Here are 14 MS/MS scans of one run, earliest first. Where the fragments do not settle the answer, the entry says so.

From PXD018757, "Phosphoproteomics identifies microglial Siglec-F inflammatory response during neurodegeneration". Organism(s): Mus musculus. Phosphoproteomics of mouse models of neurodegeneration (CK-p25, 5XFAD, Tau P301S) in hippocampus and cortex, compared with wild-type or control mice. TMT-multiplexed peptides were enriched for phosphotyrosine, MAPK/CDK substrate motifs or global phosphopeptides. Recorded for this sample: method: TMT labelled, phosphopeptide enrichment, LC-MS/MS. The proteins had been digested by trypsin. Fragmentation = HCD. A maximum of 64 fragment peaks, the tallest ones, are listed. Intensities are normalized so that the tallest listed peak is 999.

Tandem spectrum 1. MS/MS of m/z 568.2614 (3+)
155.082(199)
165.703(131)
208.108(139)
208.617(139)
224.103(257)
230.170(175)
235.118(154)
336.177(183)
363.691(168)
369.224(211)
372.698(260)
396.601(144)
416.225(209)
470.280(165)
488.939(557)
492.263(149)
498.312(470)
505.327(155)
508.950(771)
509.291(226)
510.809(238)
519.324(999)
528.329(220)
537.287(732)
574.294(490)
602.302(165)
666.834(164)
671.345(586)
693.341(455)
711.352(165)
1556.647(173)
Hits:
1) (+229.16)-SGYSSPGS(+79.97)PGTPGSR (confidence 85%)
2) other (confidence 15%)
Protein match: Microtubule-associated protein tau (Mapt, P10637)
Identified fragments: 208.617 y4++, 230.170 cleaved tag, 336.177 y7++, 416.225 y4, 509.291 a3, 537.287 b3, 574.294 y6, 671.345 y7, 693.341 b5-H2O, 711.352 b5

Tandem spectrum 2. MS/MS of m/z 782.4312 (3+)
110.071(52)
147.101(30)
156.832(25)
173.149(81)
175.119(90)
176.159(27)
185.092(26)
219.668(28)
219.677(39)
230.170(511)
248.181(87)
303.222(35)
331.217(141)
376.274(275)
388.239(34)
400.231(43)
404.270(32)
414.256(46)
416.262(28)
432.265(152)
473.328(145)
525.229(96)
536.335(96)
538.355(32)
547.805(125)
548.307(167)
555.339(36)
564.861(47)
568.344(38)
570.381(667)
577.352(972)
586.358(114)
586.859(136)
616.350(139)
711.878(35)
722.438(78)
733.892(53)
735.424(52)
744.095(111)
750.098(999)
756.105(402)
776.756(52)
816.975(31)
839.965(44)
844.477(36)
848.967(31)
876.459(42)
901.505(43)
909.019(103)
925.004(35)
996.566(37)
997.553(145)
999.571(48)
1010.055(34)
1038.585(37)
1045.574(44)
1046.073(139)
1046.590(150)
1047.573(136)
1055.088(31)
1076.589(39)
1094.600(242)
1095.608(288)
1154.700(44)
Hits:
1) (+229.16)-TTPSPK(+229.16)T(+79.97)PPGSGEPPK(+229.16) (confidence 98%)
Protein match: Microtubule-associated protein tau (Mapt, P10637)
Identified fragments: 230.170 cleaved tag, 303.222 a1, 331.217 b1, 376.274 y1, 404.270 a2, 414.256 b2-H2O, 432.265 b2, 473.328 y2, 525.229 internal PPGSGE, 547.805 y9++, 548.307 y9++ iso1, 570.381 y3, 577.352 b7-H3PO4++, 616.350 b4, 776.756 parent-NH3+++, 997.553 y8, 1076.589 y9-H2O, 1094.600 y9, 1095.608 y9 iso1

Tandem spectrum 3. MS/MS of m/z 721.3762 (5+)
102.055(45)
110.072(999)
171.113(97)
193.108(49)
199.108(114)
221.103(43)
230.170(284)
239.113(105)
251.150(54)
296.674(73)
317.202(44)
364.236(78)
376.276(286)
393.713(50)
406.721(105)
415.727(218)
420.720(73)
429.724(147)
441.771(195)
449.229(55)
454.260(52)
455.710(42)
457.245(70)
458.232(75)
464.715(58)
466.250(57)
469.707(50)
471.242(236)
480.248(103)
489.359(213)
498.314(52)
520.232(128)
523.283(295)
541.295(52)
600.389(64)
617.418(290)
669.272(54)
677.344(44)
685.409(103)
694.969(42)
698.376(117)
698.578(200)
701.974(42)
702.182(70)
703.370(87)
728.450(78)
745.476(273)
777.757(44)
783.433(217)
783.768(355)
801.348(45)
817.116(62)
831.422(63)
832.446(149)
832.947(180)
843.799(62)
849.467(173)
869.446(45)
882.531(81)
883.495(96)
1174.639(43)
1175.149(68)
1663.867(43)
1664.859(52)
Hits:
1) (+229.16)-SHS(+79.97)PTHTPTPETK(+229.16)PPTEDELHQQIK(+229.16) (confidence 70%)
2) (+229.16)-SHSPT(+79.97)HTPTPETK(+229.16)PPTEDELHQQIK(+229.16) (confidence 25%)
These differ only in where the modification sits.
Protein match: Regulator of G-protein signaling 7 (Rgs7, O54829)
Identified fragments for the leading candidate: 102.055 E immonium, 110.072 H immonium, 171.113 internal PT-CO, 199.108 internal PT, 221.103 internal TH-H2O, 230.170 cleaved tag, 239.113 internal TH, 251.150 internal LH, 317.202 b1, 376.276 y1, 429.724 b6-H3PO4++, 441.771 y5++, 454.260 b2, 469.707 b6-H2O++, 480.248 b7-H3PO4++, 489.359 y2, 498.314 y6++, 520.232 b7-H2O++, 523.283 b3-H3PO4, 600.389 y3-NH3, 617.418 y3, 669.272 internal PPTEDE, 685.409 internal PETK(+229.16), 728.450 y4-NH3, 745.476 y4, 783.433 y16+++, 783.768 y16+++ iso1, 801.348 b5-H2O, 817.116 y17+++, 832.446 y12++, 832.947 y12++ iso1, 849.467 y18+++, 882.531 y5, 1174.639 y16++, 1175.149 y16++ iso1

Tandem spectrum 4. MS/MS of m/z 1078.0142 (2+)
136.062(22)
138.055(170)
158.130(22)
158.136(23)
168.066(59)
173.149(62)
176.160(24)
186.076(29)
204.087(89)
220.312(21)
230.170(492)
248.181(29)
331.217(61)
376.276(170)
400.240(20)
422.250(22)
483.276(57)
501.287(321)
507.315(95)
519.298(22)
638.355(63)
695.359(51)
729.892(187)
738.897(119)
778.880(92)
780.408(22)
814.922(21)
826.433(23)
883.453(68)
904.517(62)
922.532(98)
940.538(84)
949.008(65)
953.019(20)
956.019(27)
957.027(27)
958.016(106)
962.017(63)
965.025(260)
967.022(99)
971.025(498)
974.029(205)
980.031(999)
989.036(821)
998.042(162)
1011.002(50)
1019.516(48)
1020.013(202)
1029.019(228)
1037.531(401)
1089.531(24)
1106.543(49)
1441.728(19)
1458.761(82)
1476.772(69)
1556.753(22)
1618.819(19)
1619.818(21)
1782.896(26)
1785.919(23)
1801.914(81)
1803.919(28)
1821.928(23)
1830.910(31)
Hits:
1) (+229.16)-TS(+79.97)TPVRS(+79.97)PGGSTMMK(+229.16) (confidence 55%)
2) (+229.16)-TST(+79.97)PVRS(+79.97)PGGSTMMK(+229.16) (confidence 40%)
These differ only in where the modification sits.
Protein match: Paralemmin-1 (Palm, Q9Z0P4)
Identified fragments for the leading candidate: 230.170 cleaved tag, 331.217 b1, 376.276 y1, 400.240 b2-H3PO4, 501.287 b3-H3PO4, 507.315 y2, 638.355 y3, 729.892 y12-H3PO4++, 778.880 y12++, 780.408 y13-H3PO4++, 826.433 y5, 883.453 y6, 1019.516 y8-H2O, 1029.019 parent-H3PO4++, 1037.531 y8, 1106.543 y9-H3PO4, 1458.761 y12-H3PO4, 1556.753 y12

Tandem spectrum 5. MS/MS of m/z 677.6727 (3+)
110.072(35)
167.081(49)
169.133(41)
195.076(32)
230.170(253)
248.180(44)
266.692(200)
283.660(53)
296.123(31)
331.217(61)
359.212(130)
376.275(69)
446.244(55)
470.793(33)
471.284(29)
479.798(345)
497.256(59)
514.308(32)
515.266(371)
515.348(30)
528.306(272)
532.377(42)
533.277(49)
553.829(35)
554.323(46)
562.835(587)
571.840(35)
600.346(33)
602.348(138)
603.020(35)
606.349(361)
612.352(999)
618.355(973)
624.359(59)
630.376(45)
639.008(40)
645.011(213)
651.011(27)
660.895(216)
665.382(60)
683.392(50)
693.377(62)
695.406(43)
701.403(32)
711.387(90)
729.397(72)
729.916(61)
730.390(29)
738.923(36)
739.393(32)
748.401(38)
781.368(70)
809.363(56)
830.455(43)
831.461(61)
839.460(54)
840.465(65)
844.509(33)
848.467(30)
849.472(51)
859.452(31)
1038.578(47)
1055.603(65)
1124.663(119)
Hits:
1) (+229.16)-ESS(+79.97)PVPS(+79.97)PTLDRK(+229.16) (confidence 98%)
Protein match: Spectrin beta chain, non-erythrocytic 1 (Sptbn1, Q62261)
Identified fragments: 230.170 cleaved tag, 266.692 y2++, 331.217 a1, 359.212 b1, 376.275 y1, 446.244 b2, 470.793 y6-H2O++, 471.284 y6-NH3++, 479.798 y6++, 514.308 y7-H3PO4++, 515.266 b3-H3PO4, 515.348 y2-NH3, 532.377 y2, 562.835 y8-H3PO4++, 630.376 y3-NH3, 645.011 parent-H3PO4+++, 660.895 y10-H3PO4++, 711.387 b5-H3PO4, 781.368 a5, 809.363 b5, 844.509 y5-NH3, 1124.663 y8-H3PO4

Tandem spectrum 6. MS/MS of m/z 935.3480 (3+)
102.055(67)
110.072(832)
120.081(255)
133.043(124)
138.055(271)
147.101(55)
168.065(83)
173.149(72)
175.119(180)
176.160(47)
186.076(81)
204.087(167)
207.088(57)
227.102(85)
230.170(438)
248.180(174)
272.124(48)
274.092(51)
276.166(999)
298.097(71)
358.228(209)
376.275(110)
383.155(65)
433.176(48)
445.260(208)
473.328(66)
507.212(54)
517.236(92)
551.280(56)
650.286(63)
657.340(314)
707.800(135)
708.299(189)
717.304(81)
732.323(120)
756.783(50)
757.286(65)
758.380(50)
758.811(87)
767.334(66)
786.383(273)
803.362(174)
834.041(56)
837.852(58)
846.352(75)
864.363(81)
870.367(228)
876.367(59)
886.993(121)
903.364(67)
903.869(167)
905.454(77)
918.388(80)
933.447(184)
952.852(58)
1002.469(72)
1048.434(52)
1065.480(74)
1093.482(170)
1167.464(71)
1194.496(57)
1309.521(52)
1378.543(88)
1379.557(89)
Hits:
1) (+229.16)-QSPDEFC(+57.02)HS(+79.97)DFEDASQGS(+79.97)DTR (confidence 90%)
2) (+229.16)-QSPDEFC(+57.02)HS(+79.97)DFEDAS(+79.97)QGSDTR (confidence 5%)
These differ only in where the modification sits.
Protein match: BTB/POZ domain-containing protein KCTD16 (Kctd16, Q5DTY9)
Identified fragments for the leading candidate: 102.055 E immonium, 110.072 H immonium, 120.081 F immonium, 133.043 C(cam) immonium, 175.119 y1, 230.170 cleaved tag, 276.166 y2, 298.097 internal C(+57.02)H, 358.228 b1, 445.260 b2, 517.236 y5-H3PO4, 650.286 b9-H3PO4++, 657.340 b4, 707.800 b10-H3PO4++, 708.299 b10-H3PO4++ iso1, 732.323 y7-H3PO4, 756.783 b10++, 757.286 b10++ iso1, 786.383 b5, 803.362 y8-H3PO4, 903.364 b13-H3PO4++, 905.454 a6, 918.388 y9-H3PO4, 933.447 b6, 1065.480 a7, 1093.482 b7, 1194.496 y11-H3PO4, 1309.521 y12-H3PO4

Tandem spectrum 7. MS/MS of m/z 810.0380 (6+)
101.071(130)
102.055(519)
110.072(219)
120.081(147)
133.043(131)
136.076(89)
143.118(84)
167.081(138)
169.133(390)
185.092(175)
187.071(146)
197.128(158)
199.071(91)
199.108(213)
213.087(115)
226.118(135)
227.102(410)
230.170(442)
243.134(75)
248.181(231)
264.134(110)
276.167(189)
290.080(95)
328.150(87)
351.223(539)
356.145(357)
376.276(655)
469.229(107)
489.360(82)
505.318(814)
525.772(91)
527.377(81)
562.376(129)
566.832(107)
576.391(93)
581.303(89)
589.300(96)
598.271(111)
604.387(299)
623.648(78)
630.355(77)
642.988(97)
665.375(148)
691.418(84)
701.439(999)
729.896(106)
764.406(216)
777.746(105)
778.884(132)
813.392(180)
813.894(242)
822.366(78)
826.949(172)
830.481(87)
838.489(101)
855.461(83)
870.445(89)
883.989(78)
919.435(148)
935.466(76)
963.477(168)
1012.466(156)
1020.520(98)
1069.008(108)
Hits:
1) (+229.16)-ETEVSK(+229.16)GS(+79.97)AES(+79.97)PDEGITTTEGEGEC(+57.02)EQTPEELEPVEK(+229.16) (confidence 65%)
2) (+229.16)-ETEVS(+79.97)K(+229.16)GSAES(+79.97)PDEGITTTEGEGEC(+57.02)EQTPEELEPVEK(+229.16) (confidence 25%)
These differ only in where the modification sits.
Protein match: Microtubule-associated protein 1B (Map1b, P14873)
Identified fragments for the leading candidate: 101.071 Q immonium, 102.055 E immonium, 133.043 C(cam) immonium, 230.170 cleaved tag, 328.150 internal TPE, 351.223 y4++, 356.145 internal PEE, 376.276 y1, 469.229 internal PEEL, 505.318 y2, 566.832 b6++, 589.300 b3, 598.271 internal PEELE, 604.387 y3, 665.375 b9-H3PO4++, 701.439 y4, 729.896 b10-H3PO4++, 764.406 y11++, 778.884 b10++, 813.392 b11-H3PO4++, 813.894 b11-H3PO4++ iso1, 830.481 y5, 919.435 b13-H3PO4++, 1012.466 b15-H3PO4++, 1069.008 b16-H3PO4++

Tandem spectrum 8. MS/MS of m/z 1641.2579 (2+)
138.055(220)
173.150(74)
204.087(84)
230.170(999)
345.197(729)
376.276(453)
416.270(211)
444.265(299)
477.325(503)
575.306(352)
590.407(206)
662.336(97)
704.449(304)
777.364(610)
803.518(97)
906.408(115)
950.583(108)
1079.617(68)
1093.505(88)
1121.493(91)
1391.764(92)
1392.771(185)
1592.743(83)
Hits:
1) (+229.16)-DVMSDETNNEETES(+79.97)PSQEFVNITK(+229.16) (confidence 75%)
2) (+229.16)-DVMSDETNNEET(+79.97)ESPSQEFVNITK(+229.16) (confidence 15%)
These differ only in where the modification sits.
Protein match: Microtubule-associated protein 1B (Map1b, P14873)
Identified fragments for the leading candidate: 230.170 cleaved tag, 345.197 b1, 376.276 y1, 416.270 a2, 444.265 b2, 477.325 y2, 575.306 b3, 590.407 y3, 662.336 b4, 704.449 y4, 777.364 b5, 803.518 y5, 906.408 b6, 950.583 y6, 1093.505 a8, 1121.493 b8, 1391.764 y10

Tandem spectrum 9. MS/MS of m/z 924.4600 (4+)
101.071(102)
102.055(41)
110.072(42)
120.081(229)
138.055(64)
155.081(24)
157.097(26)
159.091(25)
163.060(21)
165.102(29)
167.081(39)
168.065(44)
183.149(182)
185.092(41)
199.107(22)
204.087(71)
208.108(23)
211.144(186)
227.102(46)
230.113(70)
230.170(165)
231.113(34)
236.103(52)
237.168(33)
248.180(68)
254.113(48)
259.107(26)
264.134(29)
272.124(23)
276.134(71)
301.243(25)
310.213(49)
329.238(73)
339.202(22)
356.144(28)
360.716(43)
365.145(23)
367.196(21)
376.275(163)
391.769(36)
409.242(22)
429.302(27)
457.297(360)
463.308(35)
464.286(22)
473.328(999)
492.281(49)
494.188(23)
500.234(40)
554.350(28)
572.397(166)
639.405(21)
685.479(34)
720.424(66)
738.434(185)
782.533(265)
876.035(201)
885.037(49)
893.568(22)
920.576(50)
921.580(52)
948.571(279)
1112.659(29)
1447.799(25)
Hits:
1) (+229.16)-VQPPSPLPSSIDS(+79.97)NSS(+79.97)PEEATQFQPIVPK(+229.16) (confidence 25%)
2) (+229.16)-VQPPSPLPSSIDSNS(+79.97)S(+79.97)PEEATQFQPIVPK(+229.16) (confidence 25%)
3) (+229.16)-VQPPSPLPSSIDSNSS(+79.97)PEEAT(+79.97)QFQPIVPK(+229.16) (confidence 15%)
4) (+229.16)-VQPPSPLPSSIDS(+79.97)NS(+79.97)SPEEATQFQPIVPK(+229.16) (confidence 5%)
5) other (confidence 30%)
These differ only in where the modification sits.
Identified fragments for the leading candidate: 101.071 Q immonium, 102.055 E immonium, 120.081 F immonium, 157.097 internal PS-CO, 167.081 internal PS-H2O, 183.149 internal PL-CO, 185.092 internal PS, 199.107 internal PE-CO, 211.144 internal PL, 227.102 internal PE, 230.113 internal TQ, 230.170 cleaved tag, 237.168 y2++, 254.113 internal PSS-H2O, 272.124 internal PSS, 276.134 internal QF, 301.243 a1, 310.213 internal PIV, 329.238 b1, 339.202 internal QPI, 356.144 internal PEE, 376.275 y1, 391.769 y5++, 429.302 a2, 457.297 b2, 473.328 y2, 492.281 internal PPSPL, 500.234 internal PSSID, 554.350 b3, 572.397 y3, 685.479 y4, 720.424 b5-H2O, 738.434 b5, 782.533 y5, 893.568 y6-NH3, 920.576 a7, 921.580 a7 iso1, 948.571 b7, 1447.799 b12

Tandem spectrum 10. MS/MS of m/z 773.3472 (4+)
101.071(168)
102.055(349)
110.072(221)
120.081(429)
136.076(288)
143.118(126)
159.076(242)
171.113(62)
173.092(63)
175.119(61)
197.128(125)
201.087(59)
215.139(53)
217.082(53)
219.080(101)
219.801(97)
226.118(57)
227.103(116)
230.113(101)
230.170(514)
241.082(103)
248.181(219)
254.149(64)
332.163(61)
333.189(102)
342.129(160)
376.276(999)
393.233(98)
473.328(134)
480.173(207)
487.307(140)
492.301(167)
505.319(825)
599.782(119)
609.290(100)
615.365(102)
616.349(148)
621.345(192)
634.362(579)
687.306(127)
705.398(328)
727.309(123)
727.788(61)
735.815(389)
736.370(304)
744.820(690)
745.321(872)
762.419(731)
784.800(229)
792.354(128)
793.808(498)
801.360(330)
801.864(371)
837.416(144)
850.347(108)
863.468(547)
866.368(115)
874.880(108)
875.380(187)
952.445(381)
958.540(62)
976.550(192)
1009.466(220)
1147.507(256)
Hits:
1) (+229.16)-YVEDTDGS(+79.97)S(+79.97)PEDLM(+15.99)AVLTGAEEK(+229.16) (confidence 99%)
Protein match: Reticulon-3 (Rtn3, Q9ES97)
Identified fragments: 102.055 E immonium, 136.076 Y immonium, 143.118 internal AV-CO, 159.076 internal TG, 171.113 internal AV, 173.092 internal AE-CO, 197.128 internal LT-H2O, 201.087 internal AE, 215.139 internal LT, 217.082 internal DT, 219.080 internal M(+15.99)A, 227.103 internal PE, 230.113 internal TGA, 230.170 cleaved tag, 332.163 internal LM(+15.99)A, 342.129 internal PED, 376.276 y1, 393.233 b1, 487.307 y2-H2O, 492.301 b2, 505.319 y2, 616.349 y3-H2O, 621.345 b3, 634.362 y3, 705.398 y4, 736.370 b4, 762.419 y5, 837.416 b5, 863.468 y6, 952.445 b6, 958.540 y7-H2O, 976.550 y7, 1009.466 b7

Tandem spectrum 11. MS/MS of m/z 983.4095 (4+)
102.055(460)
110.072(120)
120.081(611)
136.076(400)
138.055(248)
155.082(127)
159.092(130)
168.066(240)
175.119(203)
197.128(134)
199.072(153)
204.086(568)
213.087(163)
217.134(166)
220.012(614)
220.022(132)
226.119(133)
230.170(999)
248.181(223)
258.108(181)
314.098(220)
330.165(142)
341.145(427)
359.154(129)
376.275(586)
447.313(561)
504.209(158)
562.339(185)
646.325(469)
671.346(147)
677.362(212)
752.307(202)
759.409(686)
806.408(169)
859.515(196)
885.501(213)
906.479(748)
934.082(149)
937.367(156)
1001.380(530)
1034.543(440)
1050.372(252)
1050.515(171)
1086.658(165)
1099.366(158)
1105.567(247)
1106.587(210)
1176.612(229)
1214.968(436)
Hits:
1) (+229.16)-VREDDEDS(+79.97)DDDGS(+79.97)DEEIDESLAAQFLNSGNVR (confidence 85%)
2) other (confidence 15%)
Protein match: E3 ubiquitin-protein ligase TRIP12 (Trip12, G5E870)
Identified fragments: 102.055 E immonium, 120.081 F immonium, 175.119 y1, 230.170 cleaved tag, 330.165 internal ESL, 646.325 y6, 759.409 y7, 906.479 y8, 1034.543 y9, 1050.372 b16-H3PO4++, 1099.366 b16++, 1105.567 y10, 1176.612 y11

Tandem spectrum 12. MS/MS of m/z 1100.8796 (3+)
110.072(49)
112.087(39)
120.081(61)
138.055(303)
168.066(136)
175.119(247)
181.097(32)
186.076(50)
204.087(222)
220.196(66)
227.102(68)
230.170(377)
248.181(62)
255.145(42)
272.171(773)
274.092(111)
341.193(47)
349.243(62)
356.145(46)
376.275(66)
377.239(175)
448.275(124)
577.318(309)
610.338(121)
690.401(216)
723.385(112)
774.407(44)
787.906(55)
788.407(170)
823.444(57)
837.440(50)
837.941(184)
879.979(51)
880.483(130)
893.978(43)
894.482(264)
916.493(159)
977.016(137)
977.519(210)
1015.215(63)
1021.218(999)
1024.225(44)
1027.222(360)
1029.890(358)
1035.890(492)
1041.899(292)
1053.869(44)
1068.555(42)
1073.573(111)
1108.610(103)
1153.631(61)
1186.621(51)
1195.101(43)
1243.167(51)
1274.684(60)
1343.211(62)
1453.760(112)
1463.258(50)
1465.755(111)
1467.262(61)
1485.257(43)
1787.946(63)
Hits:
1) (+229.16)-FAELPEFRPEEVLPS(+79.97)PTLQSLATS(+79.97)PR (confidence 75%)
2) (+229.16)-FAELPEFRPEEVLPSPTLQS(+79.97)LATS(+79.97)PR (confidence 5%)
3) other (confidence 20%)
These differ only in where the modification sits.
Protein match: Protein capicua homolog (Cic, Q924A2)
Identified fragments for the leading candidate: 112.087 R-NH3 immonium, 120.081 F immonium, 175.119 y1, 230.170 cleaved tag, 255.145 y2-NH3, 272.171 y2, 341.193 y3-H3PO4, 349.243 a1, 356.145 internal PEE, 377.239 b1, 448.275 b2, 577.318 b3, 610.338 b8++, 690.401 b4, 723.385 b10++, 787.906 b11++, 837.440 b12++, 893.978 b13++, 916.493 b6, 977.016 b15-H3PO4++, 977.519 b15-H3PO4++ iso1

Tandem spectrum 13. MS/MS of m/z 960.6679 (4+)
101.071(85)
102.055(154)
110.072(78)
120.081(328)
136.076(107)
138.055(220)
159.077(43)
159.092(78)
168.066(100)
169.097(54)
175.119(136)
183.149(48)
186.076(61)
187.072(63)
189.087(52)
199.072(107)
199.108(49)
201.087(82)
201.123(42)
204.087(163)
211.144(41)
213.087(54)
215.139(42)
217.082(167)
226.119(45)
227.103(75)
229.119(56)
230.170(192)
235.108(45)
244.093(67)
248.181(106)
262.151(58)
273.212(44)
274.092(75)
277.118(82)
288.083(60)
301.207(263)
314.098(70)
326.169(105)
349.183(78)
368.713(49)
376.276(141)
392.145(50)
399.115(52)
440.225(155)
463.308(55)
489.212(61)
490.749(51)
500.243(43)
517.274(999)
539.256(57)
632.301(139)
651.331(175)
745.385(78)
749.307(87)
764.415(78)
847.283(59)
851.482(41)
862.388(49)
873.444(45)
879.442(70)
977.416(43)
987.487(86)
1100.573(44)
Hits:
1) (+229.16)-APS(+79.97)S(+79.97)DLDTDAEGDDFELLDQSELNQLDPASSR (confidence 90%)
Protein match: Reticulophagy regulator 3 (Retreg3, Q9CQV4)
Identified fragments: 101.071 Q immonium, 102.055 E immonium, 120.081 F immonium, 175.119 y1, 230.170 cleaved tag, 262.151 y2, 273.212 a1, 288.083 internal GDD, 301.207 b1, 326.169 internal LDP, 349.183 y3, 392.145 internal DFE, 500.243 y5-NH3, 517.274 y5, 632.301 y6, 745.385 y7, 749.307 b5-H3PO4, 847.283 b5, 862.388 b6-H3PO4, 873.444 y8, 977.416 b7-H3PO4, 987.487 y9, 1100.573 y10

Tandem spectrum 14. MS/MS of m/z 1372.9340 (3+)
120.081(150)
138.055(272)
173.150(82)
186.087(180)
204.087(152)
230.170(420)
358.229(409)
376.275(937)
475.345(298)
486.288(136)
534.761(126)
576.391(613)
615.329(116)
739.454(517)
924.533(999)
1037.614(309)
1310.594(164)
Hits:
1) (+229.16)-QQES(+79.97)DDS(+79.97)LVDYGEGGEGQFNEDGSFIGQYTVK(+229.16) (confidence 30%)
2) (+229.16)-QQES(+79.97)DDSLVDYGEGGEGQFNEDGS(+79.97)FIGQYTVK(+229.16) (confidence 20%)
3) (+229.16)-QQESDDS(+79.97)LVDYGEGGEGQFNEDGS(+79.97)FIGQYTVK(+229.16) (confidence 15%)
4) (+229.16)-QQES(+79.97)DDSLVDY(+79.97)GEGGEGQFNEDGSFIGQYTVK(+229.16) (confidence 10%)
5) other (confidence 25%)
These differ only in where the modification sits.
Identified fragments for the leading candidate: 120.081 F immonium, 186.087 internal GQ, 230.170 cleaved tag, 358.229 b1, 376.275 y1, 475.345 y2, 486.288 b2, 576.391 y3, 615.329 b3, 739.454 y4, 924.533 y6, 1037.614 y7